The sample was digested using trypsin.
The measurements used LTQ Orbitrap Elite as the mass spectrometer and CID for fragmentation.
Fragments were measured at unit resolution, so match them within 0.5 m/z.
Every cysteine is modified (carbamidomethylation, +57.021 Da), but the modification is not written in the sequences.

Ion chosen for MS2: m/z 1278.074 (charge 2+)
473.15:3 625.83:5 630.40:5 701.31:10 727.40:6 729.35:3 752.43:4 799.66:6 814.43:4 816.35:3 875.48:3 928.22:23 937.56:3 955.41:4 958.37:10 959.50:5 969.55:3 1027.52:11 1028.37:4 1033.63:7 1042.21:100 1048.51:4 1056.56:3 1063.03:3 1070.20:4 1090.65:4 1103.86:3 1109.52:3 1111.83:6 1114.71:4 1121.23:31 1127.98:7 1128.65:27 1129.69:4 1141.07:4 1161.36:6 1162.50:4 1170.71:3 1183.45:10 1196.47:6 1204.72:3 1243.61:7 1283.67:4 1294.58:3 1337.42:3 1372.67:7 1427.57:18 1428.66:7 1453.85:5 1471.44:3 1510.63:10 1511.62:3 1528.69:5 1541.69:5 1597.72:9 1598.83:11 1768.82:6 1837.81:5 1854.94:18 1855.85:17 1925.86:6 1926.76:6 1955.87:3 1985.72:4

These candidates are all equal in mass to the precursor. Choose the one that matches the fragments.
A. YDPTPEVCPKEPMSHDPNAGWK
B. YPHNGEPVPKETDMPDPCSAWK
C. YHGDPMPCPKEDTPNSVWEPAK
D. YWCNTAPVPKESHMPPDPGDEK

C, YHGDPMPCPKEDTPNSVWEPAK. Matched b and y ion counts: 6 for A, 3 for B, 25 for C and 3 for D.

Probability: 99%
Fragment annotation: b4 473.15, y5 630.40, b6 701.31, y6 729.35, y7 816.35, y16(2+) 928.22, b8 958.37, b8 isotope 959.50, y9 1027.52, y9 isotope 1028.37, y18(2+) 1042.21, b19(2+) 1121.23, y20(2+) 1127.98, y10 1128.65, y10 isotope 1129.69, b10 1183.45, y11 1243.61, b11-18 1294.58, y12 1372.67, b12 1427.57, b12 isotope 1428.66, b13-18 1510.63, b13 1528.69, y14 1597.72, y14 isotope 1598.83, y16-17 1837.81, y16 1854.94, y16 isotope 1855.85, b17 1925.86, b17 isotope 1926.76